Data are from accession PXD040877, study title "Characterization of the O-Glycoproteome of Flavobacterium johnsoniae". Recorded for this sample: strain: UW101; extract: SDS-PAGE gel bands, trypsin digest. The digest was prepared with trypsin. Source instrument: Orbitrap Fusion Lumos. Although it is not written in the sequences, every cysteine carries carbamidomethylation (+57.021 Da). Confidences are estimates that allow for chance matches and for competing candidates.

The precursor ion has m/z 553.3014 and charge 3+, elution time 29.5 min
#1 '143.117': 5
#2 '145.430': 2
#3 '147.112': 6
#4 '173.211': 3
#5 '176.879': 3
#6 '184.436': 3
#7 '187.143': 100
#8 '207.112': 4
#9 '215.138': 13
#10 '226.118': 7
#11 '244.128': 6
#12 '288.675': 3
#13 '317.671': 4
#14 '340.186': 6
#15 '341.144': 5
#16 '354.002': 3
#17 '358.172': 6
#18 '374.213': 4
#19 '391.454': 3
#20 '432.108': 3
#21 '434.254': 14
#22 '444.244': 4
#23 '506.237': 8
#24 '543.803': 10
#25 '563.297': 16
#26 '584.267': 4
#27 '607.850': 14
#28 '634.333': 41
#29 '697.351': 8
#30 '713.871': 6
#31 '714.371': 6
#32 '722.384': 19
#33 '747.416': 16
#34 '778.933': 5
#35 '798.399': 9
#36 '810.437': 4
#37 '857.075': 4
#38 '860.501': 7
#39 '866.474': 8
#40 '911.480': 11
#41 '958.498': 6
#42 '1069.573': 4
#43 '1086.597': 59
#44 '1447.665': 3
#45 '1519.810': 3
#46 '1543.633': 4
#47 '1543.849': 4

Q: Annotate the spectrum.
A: 147.11 is y(1) +K, 434.25 is y(3) +MR, 563.30 is y(4) +E, 634.33 is y(5) +A, 317.67 is y(5)++, 747.42 is y(6) +L, 374.21 is y(6)++, 860.50 is y(7) +L, 1086.60 is y(9) +PE, 543.80 is y(9)++, 607.85 is y(10)++ +K, 722.38 is y(12)++ +ND, 778.93 is y(13)++ +L, 215.14 is b(2) +TL, 798.40 is b(7), 911.48 is b(8) +L, 1069.57 is y(9)-NH3, 713.87 is y(12)-NH3++, 187.14 is a(2), 244.13 is int DK, 340.19 is int PEL, 358.17 is int NDK, 714.37 is y(12)-NH3++ iso1

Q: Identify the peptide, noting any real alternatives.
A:
#1 TLNDKPELLAEMRK | 0.99

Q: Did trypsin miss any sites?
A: 1, after R13.